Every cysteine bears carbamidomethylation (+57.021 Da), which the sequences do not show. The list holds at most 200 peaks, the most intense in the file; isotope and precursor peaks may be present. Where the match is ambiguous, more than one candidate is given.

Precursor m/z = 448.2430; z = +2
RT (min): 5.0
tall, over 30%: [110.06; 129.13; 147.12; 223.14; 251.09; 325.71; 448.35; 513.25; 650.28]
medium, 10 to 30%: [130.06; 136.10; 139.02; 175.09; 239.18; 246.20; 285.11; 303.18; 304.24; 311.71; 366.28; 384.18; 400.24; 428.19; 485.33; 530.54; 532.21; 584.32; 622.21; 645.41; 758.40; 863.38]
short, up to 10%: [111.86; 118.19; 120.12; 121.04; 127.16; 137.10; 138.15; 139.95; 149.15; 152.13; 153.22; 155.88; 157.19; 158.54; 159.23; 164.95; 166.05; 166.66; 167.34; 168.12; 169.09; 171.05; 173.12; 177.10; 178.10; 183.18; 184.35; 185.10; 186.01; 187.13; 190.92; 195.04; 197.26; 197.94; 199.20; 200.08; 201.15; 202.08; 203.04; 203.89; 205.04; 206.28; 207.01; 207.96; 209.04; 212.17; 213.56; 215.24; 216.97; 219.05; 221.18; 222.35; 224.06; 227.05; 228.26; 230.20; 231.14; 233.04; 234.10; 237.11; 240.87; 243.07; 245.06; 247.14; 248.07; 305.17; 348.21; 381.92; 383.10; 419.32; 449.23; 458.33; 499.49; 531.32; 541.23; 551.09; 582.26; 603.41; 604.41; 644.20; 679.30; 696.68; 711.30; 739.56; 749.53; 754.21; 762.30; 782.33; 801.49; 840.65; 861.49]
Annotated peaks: y1 (147.12); y2 (246.20); y3 (383.10); y5 (645.41); y6 (758.40); b2 (251.09); b3 (366.28); b4 (513.25); b5 (650.28); b5^2 (325.71); y1-H2O (129.13); b3-H2O (348.21); a2 (223.14); imm F (120.12)
Ranking:
1. HLDFHVK, confident
Formula: C42H62N12O10; Mass error: +0.3 ppm; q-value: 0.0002; Neutral mass: 894.471 Da; Residues the ladder does not order: none

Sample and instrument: Cell lysates digested, fractionated, analysed by LC-MS/MS on an Orbitrap Fusion Lumos. The proteins underwent trypsin digestion. Measurements were performed with Orbitrap Fusion Lumos as the instrument. Expect fragment mass errors of up to 0.5 m/z.